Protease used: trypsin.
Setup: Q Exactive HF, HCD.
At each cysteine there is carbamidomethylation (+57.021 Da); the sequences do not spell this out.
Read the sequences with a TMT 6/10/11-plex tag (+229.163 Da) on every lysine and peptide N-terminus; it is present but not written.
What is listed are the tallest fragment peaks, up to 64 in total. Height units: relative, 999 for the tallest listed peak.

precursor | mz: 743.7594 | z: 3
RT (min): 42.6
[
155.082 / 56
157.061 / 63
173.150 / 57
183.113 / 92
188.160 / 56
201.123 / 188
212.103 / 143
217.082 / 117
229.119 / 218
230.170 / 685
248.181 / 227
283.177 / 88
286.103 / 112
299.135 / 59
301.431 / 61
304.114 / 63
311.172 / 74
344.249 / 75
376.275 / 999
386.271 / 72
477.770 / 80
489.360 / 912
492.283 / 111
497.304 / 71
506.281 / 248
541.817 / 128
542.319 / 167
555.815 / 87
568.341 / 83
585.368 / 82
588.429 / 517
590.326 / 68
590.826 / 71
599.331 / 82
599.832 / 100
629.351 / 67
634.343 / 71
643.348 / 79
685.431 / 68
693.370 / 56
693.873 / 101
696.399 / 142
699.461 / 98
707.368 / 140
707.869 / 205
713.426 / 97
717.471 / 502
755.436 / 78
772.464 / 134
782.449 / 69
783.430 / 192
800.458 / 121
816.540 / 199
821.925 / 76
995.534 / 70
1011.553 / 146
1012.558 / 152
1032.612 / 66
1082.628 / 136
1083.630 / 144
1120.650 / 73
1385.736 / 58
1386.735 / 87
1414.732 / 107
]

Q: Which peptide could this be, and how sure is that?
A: RQAQSPGGVSSEVEVLK
Estimated probability: 99%

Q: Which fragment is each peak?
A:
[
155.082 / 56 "internal PG"
157.061 / 63 "none"
173.150 / 57 "none"
183.113 / 92 "none"
188.160 / 56 "none"
201.123 / 188 "internal EV-CO"
212.103 / 143 "internal PGG"
217.082 / 117 "internal SE"
229.119 / 218 "internal EV"
230.170 / 685 "intact tag"
248.181 / 227 "none"
283.177 / 88 "none"
286.103 / 112 "internal SSE-H2O"
299.135 / 59 "internal SPGG"
301.431 / 61 "none"
304.114 / 63 "internal SSE"
311.172 / 74 "internal PGGV"
344.249 / 75 "none"
376.275 / 999 "y1"
386.271 / 72 "b1"
477.770 / 80 "b7²⁺"
489.360 / 912 "y2"
492.283 / 111 "none"
497.304 / 71 "b2-NH3"
506.281 / 248 "b8²⁺"
541.817 / 128 "none"
542.319 / 167 "none"
555.815 / 87 "b9²⁺"
568.341 / 83 "b3-NH3"
585.368 / 82 "b3"
588.429 / 517 "y3"
590.326 / 68 "b10-H2O²⁺"
590.826 / 71 "b10-H2O²⁺ 13C"
599.331 / 82 "b10²⁺"
599.832 / 100 "b10²⁺ 13C"
629.351 / 67 "none"
634.343 / 71 "none"
643.348 / 79 "none"
685.431 / 68 "a4"
693.370 / 56 "none"
693.873 / 101 "none"
696.399 / 142 "b4-NH3"
699.461 / 98 "y4-H2O"
707.368 / 140 "b12²⁺"
707.869 / 205 "b12²⁺ 13C"
713.426 / 97 "b4"
717.471 / 502 "y4"
755.436 / 78 "none"
772.464 / 134 "a5"
782.449 / 69 "b5-H2O"
783.430 / 192 "b5-NH3"
800.458 / 121 "b5"
816.540 / 199 "y5"
821.925 / 76 "none"
995.534 / 70 "none"
1011.553 / 146 "b8"
1012.558 / 152 "b8 13C"
1032.612 / 66 "y7"
1082.628 / 136 "none"
1083.630 / 144 "none"
1120.650 / 73 "none"
1385.736 / 58 "none"
1386.735 / 87 "none"
1414.732 / 107 "none"
]

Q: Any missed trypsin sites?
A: It contains 1, located after R1.

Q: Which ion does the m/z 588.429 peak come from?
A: m/z 588.429 is y3: the last 3 residues (VLK), charge 1+.

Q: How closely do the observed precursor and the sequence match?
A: Theoretical m/z 743.7583; mass error +1.5 ppm.